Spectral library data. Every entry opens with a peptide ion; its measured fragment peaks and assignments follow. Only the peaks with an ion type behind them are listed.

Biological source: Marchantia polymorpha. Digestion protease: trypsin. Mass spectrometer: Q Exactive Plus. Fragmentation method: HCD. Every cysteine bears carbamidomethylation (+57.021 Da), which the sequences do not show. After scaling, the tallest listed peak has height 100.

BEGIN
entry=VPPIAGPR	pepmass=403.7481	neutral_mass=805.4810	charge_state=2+
|m/z (Th)|Abund (%)|Ion|
|-----|-----|-----|
|158.092|7|y_1-17|
|169.133|34|a_2|
|175.119|33|y_1|
|197.128|21|b_2|
|294.180|8|b_3|
|305.687|25|y_6^2+|
|354.213|82|y_7^2+|
|400.229|12|y_4|
|513.316|9|y_5|
|610.366|100|y_6|
END
Assignment confidence: 0.99

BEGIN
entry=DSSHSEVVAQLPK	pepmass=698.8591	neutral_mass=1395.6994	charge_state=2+
|m/z (Th)|Abund (%)|Ion|
|-----|-----|-----|
|110.071|20|imm H|
|129.102|67|y_1-18|
|130.086|16|y_1-17|
|147.112|20|y_1|
|226.155|57|y_2-18|
|244.165|100|y_2|
|316.150|15|int SEV|
|554.313|25|y_10^2+|
|641.340|16|y_12^2+|
|689.844|15|p-18^2+|
|742.303|27|b_7|
|841.365|17|b_8|
|912.393|17|b_9|
|970.550|29|y_9|
|1040.466|24|b_10|
|1153.532|18|b_11|
END
Assignment confidence: 0.99

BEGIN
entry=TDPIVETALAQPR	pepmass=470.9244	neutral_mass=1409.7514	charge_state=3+
|m/z (Th)|Abund (%)|Ion|
|-----|-----|-----|
|101.071|14|imm Q|
|102.055|15|imm E|
|145.097|18|int TA-28|
|157.133|17|int AL-28|
|173.092|7|int TA|
|175.119|18|y_1|
|183.149|62|int PI-28|
|185.128|15|int AL|
|185.164|29|int IV-28|
|189.086|39|a_2|
|200.102|9|int AQ|
|211.144|47|int PI|
|213.160|15|int IV|
|217.081|39|b_2|
|255.144|33|y_2-17|
|272.171|50|y_2|
|310.211|27|int PIV|
|314.132|10|b_3|
|400.229|44|y_3|
|427.218|16|b_4|
|439.254|24|int PIVE|
|526.285|19|b_5|
|540.302|12|int PIVET|
|584.350|100|y_5|
|611.337|10|int PIVETA|
|738.359|10|b_7-18|
|809.400|9|b_8-18|
|827.408|7|b_8|
|867.468|7|y_8-18|
|885.475|15|y_8|
|966.526|10|y_9-18|
|984.549|22|y_9|
END
Assignment confidence: 0.99